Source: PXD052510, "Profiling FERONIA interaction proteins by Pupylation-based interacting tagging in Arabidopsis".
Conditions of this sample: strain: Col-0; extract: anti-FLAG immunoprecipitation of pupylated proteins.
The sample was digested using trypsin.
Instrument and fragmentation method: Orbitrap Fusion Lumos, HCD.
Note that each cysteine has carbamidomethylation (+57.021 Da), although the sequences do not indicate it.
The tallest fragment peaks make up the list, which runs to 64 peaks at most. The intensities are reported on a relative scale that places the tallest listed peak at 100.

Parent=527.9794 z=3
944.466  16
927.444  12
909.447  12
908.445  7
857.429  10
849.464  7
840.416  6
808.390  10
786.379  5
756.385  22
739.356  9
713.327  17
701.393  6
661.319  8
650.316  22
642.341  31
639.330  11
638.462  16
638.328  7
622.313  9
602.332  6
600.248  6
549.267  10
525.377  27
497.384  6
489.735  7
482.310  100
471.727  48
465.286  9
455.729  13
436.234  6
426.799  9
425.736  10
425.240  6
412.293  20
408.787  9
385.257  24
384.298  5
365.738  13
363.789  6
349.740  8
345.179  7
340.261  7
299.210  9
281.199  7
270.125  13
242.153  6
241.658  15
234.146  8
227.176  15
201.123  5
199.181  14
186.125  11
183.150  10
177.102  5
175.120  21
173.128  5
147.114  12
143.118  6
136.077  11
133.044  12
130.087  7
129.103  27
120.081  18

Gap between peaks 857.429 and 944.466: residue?
The gap comes to 87.037. The residue that fits is serine (S), residue mass 87.032.

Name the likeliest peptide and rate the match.
GKLILISTNCPPLR
Assignment confidence: secure, 99%
Alternatives: n/a

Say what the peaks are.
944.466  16 [y8]
927.444  12 [y8-NH3]
909.447  12 [n/a]
908.445  7 [n/a]
857.429  10 [y7]
849.464  7 [n/a]
840.416  6 [n/a]
808.390  10 [n/a]
786.379  5 [n/a]
756.385  22 [y6]
739.356  9 [y6-NH3]
713.327  17 [n/a]
701.393  6 [n/a]
661.319  8 [n/a]
650.316  22 [n/a]
642.341  31 [y5]
639.330  11 [n/a]
638.462  16 [b6]
638.328  7 [n/a]
622.313  9 [n/a]
602.332  6 [n/a]
600.248  6 [n/a]
549.267  10 [n/a]
525.377  27 [b5]
497.384  6 [a5]
489.735  7 [n/a]
482.310  100 [y4]
471.727  48 [n/a]
465.286  9 [y4-NH3]
455.729  13 [n/a]
436.234  6 [n/a]
426.799  9 [n/a]
425.736  10 [n/a]
425.240  6 [n/a]
412.293  20 [b4]
408.787  9 [n/a]
385.257  24 [y3]
384.298  5 [a4]
365.738  13 [n/a]
363.789  6 [n/a]
349.740  8 [n/a]
345.179  7 [n/a]
340.261  7 [int. LIL]
299.210  9 [b3]
281.199  7 [b3-H2O]
270.125  13 [n/a]
242.153  6 [n/a]
241.658  15 [y4(2+)]
234.146  8 [n/a]
227.176  15 [int. LI]
201.123  5 [int. IS]
199.181  14 [int. LI-CO]
186.125  11 [b2]
183.150  10 [n/a]
177.102  5 [n/a]
175.120  21 [y1]
173.128  5 [int. IS-CO]
147.114  12 [n/a]
143.118  6 [n/a]
136.077  11 [n/a]
133.044  12 [C(cam) immonium]
130.087  7 [n/a]
129.103  27 [n/a]
120.081  18 [n/a]

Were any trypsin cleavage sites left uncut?
The chain stayed uncut after K2, which makes 1.

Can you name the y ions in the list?
y1, y3, y4, y5, y6, y7 and y8.

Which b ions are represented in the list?
b2, b3, b4, b5 and b6.